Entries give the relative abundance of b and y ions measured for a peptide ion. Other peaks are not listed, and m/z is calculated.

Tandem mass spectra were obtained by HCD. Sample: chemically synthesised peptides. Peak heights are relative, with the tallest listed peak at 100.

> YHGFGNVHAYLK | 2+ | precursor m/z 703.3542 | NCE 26
- mz: 147.11; height: 5.0; annotation: y(1)
- mz: 260.20; height: 7.0; annotation: y(2)
- mz: 301.13; height: 87.0; annotation: b(2)
- mz: 358.15; height: 11.0; annotation: b(3)
- mz: 423.26; height: 8.0; annotation: y(3)
- mz: 456.71; height: 3.0; annotation: b(8)^2
- mz: 492.23; height: 15.0; annotation: b(9)^2
- mz: 494.30; height: 8.0; annotation: y(4)
- mz: 505.22; height: 4.0; annotation: b(4)
- mz: 553.29; height: 4.0; annotation: y(10)^2
- mz: 573.76; height: 16.0; annotation: b(10)^2
- mz: 621.82; height: 59.0; annotation: y(11)^2
- mz: 630.30; height: 15.0; annotation: b(11)^2
- mz: 631.36; height: 7.0; annotation: y(5)
- mz: 676.28; height: 2.0; annotation: b(6)
- mz: 730.42; height: 2.0; annotation: y(6)
- mz: 775.35; height: 5.0; annotation: b(7)
- mz: 844.47; height: 2.0; annotation: y(7)
- mz: 901.49; height: 13.0; annotation: y(8)
- mz: 912.41; height: 6.0; annotation: b(8)
- mz: 983.45; height: 7.0; annotation: b(9)
- mz: 1048.56; height: 11.0; annotation: y(9)
- mz: 1105.58; height: 100.0; annotation: y(10)
- mz: 1146.51; height: 8.0; annotation: b(10)
- mz: 1259.60; height: 4.0; annotation: b(11)

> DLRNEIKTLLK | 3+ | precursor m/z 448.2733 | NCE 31
- mz: 147.11; height: 59.0; annotation: y(1)
- mz: 187.14; height: 20.0; annotation: y(3)^2
- mz: 229.12; height: 4.0; annotation: b(2)
- mz: 260.20; height: 23.0; annotation: y(2)
- mz: 301.72; height: 10.0; annotation: y(5)^2
- mz: 314.66; height: 13.0; annotation: b(5)^2
- mz: 358.26; height: 33.0; annotation: y(6)^2
- mz: 373.28; height: 10.0; annotation: y(3)
- mz: 385.22; height: 7.0; annotation: b(3)
- mz: 435.25; height: 4.0; annotation: b(7)^2
- mz: 474.33; height: 54.0; annotation: y(4)
- mz: 479.80; height: 2.0; annotation: y(8)^2
- mz: 485.77; height: 25.0; annotation: b(8)^2
- mz: 499.26; height: 13.0; annotation: b(4)
- mz: 542.31; height: 25.0; annotation: b(9)^2
- mz: 557.85; height: 9.0; annotation: y(9)^2
- mz: 598.85; height: 10.0; annotation: b(10)^2
- mz: 602.42; height: 43.0; annotation: y(5)
- mz: 614.39; height: 2.0; annotation: y(10)^2
- mz: 628.30; height: 100.0; annotation: b(5)
- mz: 715.51; height: 4.0; annotation: y(6)
- mz: 741.39; height: 47.0; annotation: b(6)
- mz: 869.48; height: 16.0; annotation: b(7)
- mz: 970.53; height: 2.0; annotation: b(8)
- mz: 1083.62; height: 2.0; annotation: b(9)

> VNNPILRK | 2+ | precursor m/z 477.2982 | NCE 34
- mz: 147.11; height: 9.0; annotation: y(1)
- mz: 214.12; height: 42.0; annotation: b(2)
- mz: 303.21; height: 5.0; annotation: y(2)
- mz: 313.72; height: 15.0; annotation: y(5)^2
- mz: 328.16; height: 9.0; annotation: b(3)
- mz: 370.74; height: 9.0; annotation: y(6)^2
- mz: 416.30; height: 11.0; annotation: y(3)
- mz: 427.76; height: 7.0; annotation: y(7)^2
- mz: 529.38; height: 10.0; annotation: y(4)
- mz: 626.43; height: 100.0; annotation: y(5)
- mz: 740.48; height: 45.0; annotation: y(6)
- mz: 807.48; height: 1.0; annotation: b(7)
- mz: 854.52; height: 19.0; annotation: y(7)

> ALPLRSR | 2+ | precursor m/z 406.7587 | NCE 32
- mz: 175.12; height: 12.0; annotation: y(1)
- mz: 185.13; height: 9.0; annotation: b(2)
- mz: 262.15; height: 5.0; annotation: y(2)
- mz: 314.70; height: 100.0; annotation: y(5)^2
- mz: 371.24; height: 18.0; annotation: y(6)^2
- mz: 418.25; height: 2.0; annotation: y(3)
- mz: 531.34; height: 4.0; annotation: y(4)
- mz: 551.37; height: 2.0; annotation: b(5)
- mz: 628.39; height: 48.0; annotation: y(5)
- mz: 638.40; height: 1.0; annotation: b(6)